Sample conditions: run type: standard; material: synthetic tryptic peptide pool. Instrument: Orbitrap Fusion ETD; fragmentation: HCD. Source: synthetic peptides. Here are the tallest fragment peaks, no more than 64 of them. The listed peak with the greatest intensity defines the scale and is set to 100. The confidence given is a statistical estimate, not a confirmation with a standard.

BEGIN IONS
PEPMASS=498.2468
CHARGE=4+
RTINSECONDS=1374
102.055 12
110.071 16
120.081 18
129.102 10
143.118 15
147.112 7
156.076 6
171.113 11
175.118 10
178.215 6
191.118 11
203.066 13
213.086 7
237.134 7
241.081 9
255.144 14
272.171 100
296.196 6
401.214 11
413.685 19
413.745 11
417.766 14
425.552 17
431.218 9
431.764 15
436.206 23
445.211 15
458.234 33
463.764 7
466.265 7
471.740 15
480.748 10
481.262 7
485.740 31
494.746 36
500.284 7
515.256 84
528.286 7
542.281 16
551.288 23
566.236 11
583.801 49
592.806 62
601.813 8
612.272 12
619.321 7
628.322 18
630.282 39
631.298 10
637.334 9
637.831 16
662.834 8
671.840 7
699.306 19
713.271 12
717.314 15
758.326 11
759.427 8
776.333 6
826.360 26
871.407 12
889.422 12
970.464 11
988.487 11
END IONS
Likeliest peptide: EEATAHHLVLTASDGGEPR - 99%
Molecular formula: C83H132N26O31; Bond coverage: 12 of 18; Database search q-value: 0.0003; Neutral mass: 1988.958 Da
What each peak is: [(102.06, "a1"), (110.07, "immonium H"), (175.12, "y1"), (203.07, "internal SD"), (241.08, "b2-H2O"), (255.14, "y2-NH3"), (272.17, "y2"), (401.21, "y3"), (436.21, "b8-H2O²⁺"), (445.21, "b8²⁺"), (458.23, "y4"), (485.74, "b9-H2O²⁺"), (494.75, "b9²⁺"), (515.26, "y5"), (542.28, "b10-H2O²⁺"), (551.29, "b10²⁺"), (592.81, "b11-H2O²⁺"), (601.81, "b11²⁺"), (612.27, "y6-H2O"), (628.32, "b12-H2O²⁺"), (630.28, "y6"), (637.33, "b12²⁺"), (671.84, "b13-H2O²⁺"), (699.31, "y7-H2O"), (717.31, "y7"), (758.33, "b7-H2O"), (776.33, "b7"), (871.41, "b8-H2O"), (889.42, "b8"), (970.46, "b9-H2O"), (988.49, "b9")]